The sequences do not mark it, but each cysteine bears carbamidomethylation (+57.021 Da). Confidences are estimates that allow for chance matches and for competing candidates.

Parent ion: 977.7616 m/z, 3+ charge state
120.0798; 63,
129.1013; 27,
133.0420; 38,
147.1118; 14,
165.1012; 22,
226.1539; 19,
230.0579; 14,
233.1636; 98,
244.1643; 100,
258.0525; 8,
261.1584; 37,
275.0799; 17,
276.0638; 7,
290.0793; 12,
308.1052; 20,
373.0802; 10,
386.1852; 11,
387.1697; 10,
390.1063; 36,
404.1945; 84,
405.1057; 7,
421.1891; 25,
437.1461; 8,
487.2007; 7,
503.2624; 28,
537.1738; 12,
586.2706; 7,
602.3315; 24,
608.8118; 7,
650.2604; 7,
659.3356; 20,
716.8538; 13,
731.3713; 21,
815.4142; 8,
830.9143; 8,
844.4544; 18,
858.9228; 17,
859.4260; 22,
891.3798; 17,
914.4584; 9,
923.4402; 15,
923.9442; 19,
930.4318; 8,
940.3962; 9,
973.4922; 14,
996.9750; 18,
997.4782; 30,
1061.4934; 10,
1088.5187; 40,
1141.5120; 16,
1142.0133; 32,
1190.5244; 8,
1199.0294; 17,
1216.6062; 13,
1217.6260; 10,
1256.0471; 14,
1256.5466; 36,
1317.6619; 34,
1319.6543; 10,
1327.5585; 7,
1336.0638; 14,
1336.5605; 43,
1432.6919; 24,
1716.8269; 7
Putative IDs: {"IFCNDCEFEGNLDTKDELEVVCPK": 0.99}
Modified residues: only the fixed ones; Chemical formula: C124H191N31O45S3; Theoretical neutral mass: 2930.2772 Da; Error: -4.9 ppm; Explained intensity: 87%; Bonds covered: 20 of 23; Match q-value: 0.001; Organism: Methanococcus maripaludis; Stretches of unproven order: I1-F2, G10-L12
Fragment matches:
  244.1643 y2
  233.1636 a2
  404.1945 y3
  120.0798 imm(F)
  1088.5187 y9
  133.0420 imm(C(cam))
  261.1584 b2
  390.1063 CND internal
  1256.5466 y21^2 isotope
  1317.6619 y11
  1142.0133 y19^2 isotope
  997.4782 y17^2 isotope
  503.2624 y4
  129.1013 y1-H2O
  421.1891 b3
  1432.6919 y12
  602.3315 y5
  859.4260 y15^2 isotope
  731.3713 y6
  659.3356 y11^2
  308.1052 FC internal
  923.9442 y16^2 isotope
  226.1539 y2-H2O
  844.4544 y7
  996.9750 y17^2
  275.0799 CN internal
  1199.0294 y20^2
  858.9228 y15^2
  1141.5120 y19^2
  923.4402 y16^2
  973.4922 y8
  147.1118 y1
  1256.0471 y21^2
  1336.0638 y22^2
  1216.6062 y10
  716.8538 y12^2
  290.0793 CE internal
  537.1738 FCND internal
  386.1852 y3-H2O
  387.1697 y3-NH3
  1061.4934 y18^2
  1190.5244 y20-NH3^2
  437.1461 CEF internal
  487.2007 DELE internal
  1716.8269 y15
  405.1057 DCE internal
  650.2604 b5
  608.8118 y10^2
  276.0638 DC internal
  1327.5585 y22-NH3^2

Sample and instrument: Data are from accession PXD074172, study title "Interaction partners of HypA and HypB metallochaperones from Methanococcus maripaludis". Species: Methanococcus maripaludis. Sample details: material: Strep-Tactin affinity-purified protein complexes. Proteins were proteolysed with trypsin. The measurements were made on Orbitrap Fusion Lumos.